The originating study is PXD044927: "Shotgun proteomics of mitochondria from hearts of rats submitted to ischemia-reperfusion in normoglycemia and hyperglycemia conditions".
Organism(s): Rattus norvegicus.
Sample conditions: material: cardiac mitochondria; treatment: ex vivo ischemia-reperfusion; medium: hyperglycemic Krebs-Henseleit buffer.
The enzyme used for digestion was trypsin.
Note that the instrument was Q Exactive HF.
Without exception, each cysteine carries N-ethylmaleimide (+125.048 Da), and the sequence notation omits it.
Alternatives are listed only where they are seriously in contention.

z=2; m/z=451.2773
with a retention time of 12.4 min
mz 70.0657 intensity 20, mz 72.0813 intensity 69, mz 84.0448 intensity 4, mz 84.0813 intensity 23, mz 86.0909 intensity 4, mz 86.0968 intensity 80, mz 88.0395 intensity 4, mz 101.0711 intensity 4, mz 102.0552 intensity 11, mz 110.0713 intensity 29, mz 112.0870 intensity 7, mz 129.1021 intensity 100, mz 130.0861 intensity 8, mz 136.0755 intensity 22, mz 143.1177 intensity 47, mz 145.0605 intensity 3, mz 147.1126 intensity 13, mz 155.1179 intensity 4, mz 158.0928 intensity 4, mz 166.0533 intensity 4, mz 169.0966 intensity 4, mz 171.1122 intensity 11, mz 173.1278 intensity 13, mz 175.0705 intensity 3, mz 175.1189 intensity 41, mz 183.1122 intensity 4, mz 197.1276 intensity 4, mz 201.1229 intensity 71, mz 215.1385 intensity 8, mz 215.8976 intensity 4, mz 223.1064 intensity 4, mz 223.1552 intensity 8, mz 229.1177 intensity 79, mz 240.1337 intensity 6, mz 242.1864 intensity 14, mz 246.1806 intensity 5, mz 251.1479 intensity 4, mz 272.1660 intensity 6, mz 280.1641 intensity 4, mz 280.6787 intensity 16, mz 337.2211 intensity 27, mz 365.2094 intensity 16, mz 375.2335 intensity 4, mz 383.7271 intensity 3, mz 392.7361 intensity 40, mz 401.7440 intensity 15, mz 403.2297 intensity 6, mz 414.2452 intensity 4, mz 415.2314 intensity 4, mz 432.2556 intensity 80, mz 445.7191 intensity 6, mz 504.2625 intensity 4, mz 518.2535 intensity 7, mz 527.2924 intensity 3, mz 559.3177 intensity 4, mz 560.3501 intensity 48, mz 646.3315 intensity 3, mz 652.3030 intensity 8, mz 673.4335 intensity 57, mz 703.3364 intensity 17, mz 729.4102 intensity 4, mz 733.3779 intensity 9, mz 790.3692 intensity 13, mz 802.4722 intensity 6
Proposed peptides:
- VELKGTVR [0.99]
PTMs: none
Chemical formula: C39H72N12O12
Precursor error: +0.9 ppm
Explained intensity: 61%
Cleavages seen: 6 of 7
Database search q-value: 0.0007
Order not shown by the fragments: T6-V7
Identified fragments: y1 at 175.1189; y3 at 375.2335; y4 at 432.2556; y5 at 560.3501; y5^2 at 280.6787; y6 at 673.4335; y6^2 at 337.2211; y7 at 802.4722; y7^2 at 401.7440; b2 at 229.1177; y1-NH3 at 158.0928; y4-H2O at 414.2452; y4-NH3 at 415.2314; y5-NH3^2 at 272.1660; y7-H2O^2 at 392.7361; a2 at 201.1229; internal-LK at 242.1864; Imm-V at 72.0813; Imm-E-H2O at 84.0448; Imm-K-NH3 at 84.0813; Imm-L/I at 86.0968; Imm-E at 102.0552; Imm-R-NH3 at 112.0870
Probable co-eluting peptide: LSGQDVER/2 at m/z 452.23, with y3 at 403.2297; y4 at 518.2535; y6 at 703.3364; y7 at 790.3692